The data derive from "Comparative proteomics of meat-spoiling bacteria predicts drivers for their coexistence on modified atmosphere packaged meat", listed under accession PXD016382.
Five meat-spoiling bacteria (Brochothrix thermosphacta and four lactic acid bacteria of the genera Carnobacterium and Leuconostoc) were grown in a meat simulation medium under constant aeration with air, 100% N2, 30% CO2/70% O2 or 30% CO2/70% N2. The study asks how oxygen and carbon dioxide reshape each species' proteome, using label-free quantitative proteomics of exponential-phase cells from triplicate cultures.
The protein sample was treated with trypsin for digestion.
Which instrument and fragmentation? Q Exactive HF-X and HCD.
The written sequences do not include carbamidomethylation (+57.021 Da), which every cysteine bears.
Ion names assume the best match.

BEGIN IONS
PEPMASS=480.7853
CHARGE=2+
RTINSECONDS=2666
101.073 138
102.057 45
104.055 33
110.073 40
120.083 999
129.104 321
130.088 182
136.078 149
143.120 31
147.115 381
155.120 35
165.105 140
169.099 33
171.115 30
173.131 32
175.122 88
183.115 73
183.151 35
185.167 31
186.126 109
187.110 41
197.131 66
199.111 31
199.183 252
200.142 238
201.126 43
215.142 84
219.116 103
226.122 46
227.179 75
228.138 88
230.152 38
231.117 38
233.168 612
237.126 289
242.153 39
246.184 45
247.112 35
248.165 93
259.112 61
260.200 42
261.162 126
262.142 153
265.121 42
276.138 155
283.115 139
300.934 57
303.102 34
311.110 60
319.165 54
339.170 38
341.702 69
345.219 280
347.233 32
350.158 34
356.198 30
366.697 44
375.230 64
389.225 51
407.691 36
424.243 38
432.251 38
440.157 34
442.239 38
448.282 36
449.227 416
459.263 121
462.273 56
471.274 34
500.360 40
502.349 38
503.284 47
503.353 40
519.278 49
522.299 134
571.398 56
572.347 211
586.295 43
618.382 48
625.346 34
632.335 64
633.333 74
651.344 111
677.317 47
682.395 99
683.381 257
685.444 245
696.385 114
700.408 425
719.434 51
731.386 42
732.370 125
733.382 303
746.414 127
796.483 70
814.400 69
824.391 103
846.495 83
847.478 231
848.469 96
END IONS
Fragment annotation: 147.12 y1, 248.17 y2, 345.22 y3, 459.26 y4, 572.35 y5, 700.41 y6, 847.48 y7, 424.24 y7^2+, 261.16 b2, 389.23 b3, 129.10 y1-H2O, 130.09 y1-NH3, 230.15 y2-H2O, 442.24 y4-NH3, 682.40 y6-H2O, 683.38 y6-NH3, 341.70 y6-H2O^2+, 696.39 b6-NH3, 233.17 a2, 356.20 internal QLN, 101.07 imm. Q, 120.08 imm. F
Likeliest peptide: LFQLNPTK
Certainty: 99%
Lower-ranked matches: none
Modified residues: none
Calculated monoisotopic mass: 959.5440 Da
Bonds covered: 7 of 7
From protein: Patatin-like phospholipase family protein (RAK27_17120, A0AAW9KE15)
Protein's organism: Carnobacterium maltaromaticum
Observed mass: 959.556 Da